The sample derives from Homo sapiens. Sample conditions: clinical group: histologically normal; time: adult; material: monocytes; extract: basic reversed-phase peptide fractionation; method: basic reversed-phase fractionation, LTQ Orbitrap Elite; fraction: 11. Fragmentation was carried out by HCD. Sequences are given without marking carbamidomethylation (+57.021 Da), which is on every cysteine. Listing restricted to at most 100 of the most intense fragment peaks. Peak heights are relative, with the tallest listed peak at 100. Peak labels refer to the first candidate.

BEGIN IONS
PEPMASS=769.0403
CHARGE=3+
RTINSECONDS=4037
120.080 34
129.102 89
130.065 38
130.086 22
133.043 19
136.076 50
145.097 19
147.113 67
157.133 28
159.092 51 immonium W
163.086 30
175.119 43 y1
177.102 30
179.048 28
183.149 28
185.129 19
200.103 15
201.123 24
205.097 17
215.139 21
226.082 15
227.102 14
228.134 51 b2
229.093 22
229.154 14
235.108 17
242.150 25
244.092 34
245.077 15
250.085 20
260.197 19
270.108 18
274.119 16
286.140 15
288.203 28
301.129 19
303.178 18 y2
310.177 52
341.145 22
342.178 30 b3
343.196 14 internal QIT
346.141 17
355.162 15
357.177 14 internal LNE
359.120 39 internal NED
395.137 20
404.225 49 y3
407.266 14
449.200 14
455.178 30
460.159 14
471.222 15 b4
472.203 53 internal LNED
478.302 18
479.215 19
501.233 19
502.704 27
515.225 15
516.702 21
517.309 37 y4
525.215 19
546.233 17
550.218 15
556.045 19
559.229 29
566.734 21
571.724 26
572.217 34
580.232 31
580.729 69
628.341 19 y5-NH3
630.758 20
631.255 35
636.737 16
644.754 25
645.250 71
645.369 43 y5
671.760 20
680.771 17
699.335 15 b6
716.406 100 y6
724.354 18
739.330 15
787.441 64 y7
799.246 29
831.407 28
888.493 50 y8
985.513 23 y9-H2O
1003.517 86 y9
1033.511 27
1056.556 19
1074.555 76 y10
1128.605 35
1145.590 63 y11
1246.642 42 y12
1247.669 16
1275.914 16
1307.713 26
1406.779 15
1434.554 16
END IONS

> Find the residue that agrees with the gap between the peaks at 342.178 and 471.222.
The gap equals 129.044 and corresponds to glutamate (E), which has a residue mass of 129.043.

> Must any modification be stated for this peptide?
Yes. To report: carbamylation on the N-terminus.

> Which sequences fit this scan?
1. [+43.0058]-ALNEDLSSWTAADTAAQITQR (almost certain)